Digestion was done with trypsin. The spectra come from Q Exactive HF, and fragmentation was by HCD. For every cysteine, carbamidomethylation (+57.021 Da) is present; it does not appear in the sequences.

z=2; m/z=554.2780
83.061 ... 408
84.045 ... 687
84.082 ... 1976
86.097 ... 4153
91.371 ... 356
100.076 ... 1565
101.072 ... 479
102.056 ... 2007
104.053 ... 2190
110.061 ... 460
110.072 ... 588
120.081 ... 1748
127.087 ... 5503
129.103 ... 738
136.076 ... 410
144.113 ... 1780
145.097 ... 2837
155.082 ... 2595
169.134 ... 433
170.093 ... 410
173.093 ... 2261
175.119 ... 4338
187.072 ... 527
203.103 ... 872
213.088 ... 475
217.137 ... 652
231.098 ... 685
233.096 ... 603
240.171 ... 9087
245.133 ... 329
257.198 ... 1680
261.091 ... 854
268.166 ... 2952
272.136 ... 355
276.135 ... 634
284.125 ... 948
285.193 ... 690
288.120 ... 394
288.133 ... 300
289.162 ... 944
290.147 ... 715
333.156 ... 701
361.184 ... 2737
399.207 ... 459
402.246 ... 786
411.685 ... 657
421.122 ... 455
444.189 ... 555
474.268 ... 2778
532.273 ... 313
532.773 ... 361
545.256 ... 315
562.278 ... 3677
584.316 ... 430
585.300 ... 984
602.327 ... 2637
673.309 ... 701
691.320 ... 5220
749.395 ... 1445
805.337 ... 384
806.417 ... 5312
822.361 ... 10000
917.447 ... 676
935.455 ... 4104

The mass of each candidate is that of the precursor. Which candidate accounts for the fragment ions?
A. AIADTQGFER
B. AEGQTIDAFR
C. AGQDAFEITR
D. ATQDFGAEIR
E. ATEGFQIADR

Option E, ATEGFQIADR. The matched b and y ions number 1 for A, 1 for B, 1 for C, 3 for D and 9 for E.

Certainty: almost certain
Matched peaks:
mz,ion
806.417,y7
175.119,y1
86.097,Imm-L/I
935.455,y8
145.097,a2
474.268,y4
361.184,y3
602.327,y5
155.082,b2-H2O
173.093,b2
102.056,Imm-E
120.081,Imm-F
749.395,y6
585.300,y5-NH3
284.125,b3-H2O
290.147,y2
333.156,internal GFQ
84.045,Imm-E-H2O
917.447,y8-H2O
101.072,Imm-Q
584.316,y5-H2O
288.120,internal TEG
272.136,y2-H2O